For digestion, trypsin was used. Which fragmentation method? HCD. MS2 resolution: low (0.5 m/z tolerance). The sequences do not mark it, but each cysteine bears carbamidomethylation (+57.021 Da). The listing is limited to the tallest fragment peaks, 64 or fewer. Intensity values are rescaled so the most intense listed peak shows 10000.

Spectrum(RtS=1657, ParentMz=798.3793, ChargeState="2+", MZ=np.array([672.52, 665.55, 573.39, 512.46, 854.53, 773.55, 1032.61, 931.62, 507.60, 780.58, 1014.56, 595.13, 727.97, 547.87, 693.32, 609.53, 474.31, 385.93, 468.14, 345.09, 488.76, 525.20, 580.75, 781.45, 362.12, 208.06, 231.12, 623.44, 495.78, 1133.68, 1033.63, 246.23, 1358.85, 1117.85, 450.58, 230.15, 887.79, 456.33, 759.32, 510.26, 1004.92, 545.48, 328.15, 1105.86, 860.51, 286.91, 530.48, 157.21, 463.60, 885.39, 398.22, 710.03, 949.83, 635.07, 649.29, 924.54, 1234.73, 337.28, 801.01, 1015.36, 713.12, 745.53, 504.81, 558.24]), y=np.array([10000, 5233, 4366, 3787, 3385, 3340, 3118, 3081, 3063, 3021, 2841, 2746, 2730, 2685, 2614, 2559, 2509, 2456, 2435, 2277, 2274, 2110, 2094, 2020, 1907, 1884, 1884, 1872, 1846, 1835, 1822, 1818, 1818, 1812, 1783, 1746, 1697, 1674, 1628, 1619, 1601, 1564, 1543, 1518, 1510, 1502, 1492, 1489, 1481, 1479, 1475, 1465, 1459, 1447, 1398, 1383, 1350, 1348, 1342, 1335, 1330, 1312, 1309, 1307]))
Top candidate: RDTTVVTGTTTTNND
Estimated confidence: almost certain, 99%
Elemental formula: C62H106N20O29
Theoretical neutral mass: 1594.7435 Da
Explained intensity: 37%
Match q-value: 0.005
Protein: Uncharacterized protein (DR_2344, Q9RRY8)
Protein positions: 159-173
Protein's organism: Deinococcus radiodurans
Order taken from the database: R1-T4, G8-T9, N13-D15
Marked peaks: 362.12 [y3] | 665.55 [y6] | 924.54 [y9] | 474.31 [b4] | 573.39 [b5] | 672.52 [b6] | 773.55 [b7] | 931.62 [b9] | 1032.61 [b10] | 1133.68 [b11] | 1234.73 [b12] | 230.15 [y2-H2O] | 231.12 [y2-NH3] | 456.33 [b4-H2O] | 1014.56 [b10-H2O] | 545.48 [a5] | 745.53 [a7] | 1015.36 [b10-H2O isotope] | 1033.63 [b10 isotope]